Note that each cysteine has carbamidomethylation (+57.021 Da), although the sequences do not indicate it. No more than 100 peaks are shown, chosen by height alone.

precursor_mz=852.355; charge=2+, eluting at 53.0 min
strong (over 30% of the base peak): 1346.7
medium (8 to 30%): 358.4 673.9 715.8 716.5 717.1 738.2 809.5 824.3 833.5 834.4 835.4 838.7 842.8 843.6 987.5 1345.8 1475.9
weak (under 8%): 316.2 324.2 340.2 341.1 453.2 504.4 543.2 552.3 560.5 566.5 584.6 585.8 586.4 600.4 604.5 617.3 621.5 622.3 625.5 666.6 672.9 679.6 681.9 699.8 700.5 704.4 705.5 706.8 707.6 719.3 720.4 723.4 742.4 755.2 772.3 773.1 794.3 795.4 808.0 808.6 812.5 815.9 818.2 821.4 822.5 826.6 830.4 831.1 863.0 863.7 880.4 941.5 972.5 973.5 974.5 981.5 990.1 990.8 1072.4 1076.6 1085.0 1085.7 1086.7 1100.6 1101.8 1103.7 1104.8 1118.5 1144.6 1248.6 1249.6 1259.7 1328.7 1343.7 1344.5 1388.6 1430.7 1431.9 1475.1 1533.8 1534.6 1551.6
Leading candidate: NNEPMMYTYDEYK[Label:13C(6)]
Probability: 99%
Close rivals: n/a
Modifications: a heavy SILAC label on K13
Calculated mass: 1702.6950 Da
Cleavages seen: 10 of 12
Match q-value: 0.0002
Source protein: Collagen alpha-1(VIII) chain (Col8a1, Q00780)
Stretches of unproven order: Y9-D10
Matched peaks:
- y2, 316.2
- b3-18, 340.2
- b3-17, 341.1
- b3, 358.4
- b5, 586.4
- y10^2, 673.9
- b6, 717.1
- y5, 723.4
- y11^2, 738.2
- y6, 824.3
- b7, 880.4
- b8, 981.5
- y7, 987.5
- y8-18, 1100.6
- y8, 1118.5
- y9, 1249.6
- b10, 1259.7
- y10-18, 1328.7
- y10, 1346.7
- b11, 1388.6
- y11, 1475.9
- b12-17, 1534.6
- b12, 1551.6

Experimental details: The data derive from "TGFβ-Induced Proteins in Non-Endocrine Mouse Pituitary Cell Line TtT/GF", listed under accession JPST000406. Sample from Mus musculus. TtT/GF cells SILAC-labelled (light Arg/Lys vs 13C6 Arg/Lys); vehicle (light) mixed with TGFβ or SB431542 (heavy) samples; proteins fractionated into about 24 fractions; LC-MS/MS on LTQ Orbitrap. Recorded for this sample: strain: TtT/GF; material: cultured cells; silac mix: vehicle (light) and SB431542 TGFβ receptor I inhibitor (heavy); fraction: fraction 3. The sample was digested using trypsin. Instrument: LTQ Orbitrap. Fragment tolerance: 0.5 m/z.